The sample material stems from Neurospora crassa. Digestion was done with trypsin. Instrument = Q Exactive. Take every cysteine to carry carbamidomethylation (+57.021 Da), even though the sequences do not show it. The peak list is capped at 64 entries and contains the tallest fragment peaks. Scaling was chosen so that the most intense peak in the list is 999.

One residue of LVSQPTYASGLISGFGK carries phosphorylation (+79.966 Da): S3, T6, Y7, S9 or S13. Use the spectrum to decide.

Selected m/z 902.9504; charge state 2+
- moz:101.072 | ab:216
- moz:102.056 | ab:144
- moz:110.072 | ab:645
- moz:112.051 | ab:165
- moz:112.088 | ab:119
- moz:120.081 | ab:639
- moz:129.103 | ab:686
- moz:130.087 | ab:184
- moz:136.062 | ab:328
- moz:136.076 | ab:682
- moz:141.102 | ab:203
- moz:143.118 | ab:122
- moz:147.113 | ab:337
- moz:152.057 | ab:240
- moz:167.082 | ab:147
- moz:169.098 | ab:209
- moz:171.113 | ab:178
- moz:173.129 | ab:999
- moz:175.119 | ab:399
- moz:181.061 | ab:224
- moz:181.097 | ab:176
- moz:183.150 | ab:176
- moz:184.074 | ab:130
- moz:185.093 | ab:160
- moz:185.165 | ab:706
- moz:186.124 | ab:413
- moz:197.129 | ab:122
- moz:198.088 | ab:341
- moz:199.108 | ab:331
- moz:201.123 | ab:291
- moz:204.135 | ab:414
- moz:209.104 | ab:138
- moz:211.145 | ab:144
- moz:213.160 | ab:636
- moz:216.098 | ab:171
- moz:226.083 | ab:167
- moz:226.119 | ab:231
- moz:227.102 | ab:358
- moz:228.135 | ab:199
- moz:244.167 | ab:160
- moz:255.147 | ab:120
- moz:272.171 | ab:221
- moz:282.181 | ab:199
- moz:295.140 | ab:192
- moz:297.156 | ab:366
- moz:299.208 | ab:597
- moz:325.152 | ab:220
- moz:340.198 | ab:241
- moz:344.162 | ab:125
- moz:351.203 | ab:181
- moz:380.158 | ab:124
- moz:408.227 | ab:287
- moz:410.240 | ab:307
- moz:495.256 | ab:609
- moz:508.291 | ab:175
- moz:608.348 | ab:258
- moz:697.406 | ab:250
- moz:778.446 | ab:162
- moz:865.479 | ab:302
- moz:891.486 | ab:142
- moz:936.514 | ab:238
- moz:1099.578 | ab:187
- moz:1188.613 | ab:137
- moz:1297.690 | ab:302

With the modification on S3 there is a fit to b3+ at 380.158 and y13+ at 1297.690; with it on T6 there is not. Supporting ion data: b3+ at 380.158, y11+ at 1099.578 and y13+ at 1297.690. Fit: S3, not Y7. y9+ at 865.479, y10+ at 936.514 and y13+ at 1297.690 can be matched with the modification on S3, but not with it on S9. The answer is S3, corresponding to LVS[Phospho]QPTYASGLISGFGK.

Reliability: very high
Assignments:
mz,ion
101.072,Q immonium
120.081,F immonium
129.103,y1-H2O+
130.087,y1-NH3+
136.076,Y immonium
147.113,y1+
185.165,a2+
186.124,y2-H2O+
198.088,internal-ASG-H2O
204.135,y2+
213.160,b2+
216.098,internal-ASG
282.181,b3-H3PO4+
351.203,y3+
380.158,b3+
408.227,y4+
410.240,b4-H3PO4+
495.256,y5+
778.446,y8+
865.479,y9+
936.514,y10+
1099.578,y11+
1297.690,y13+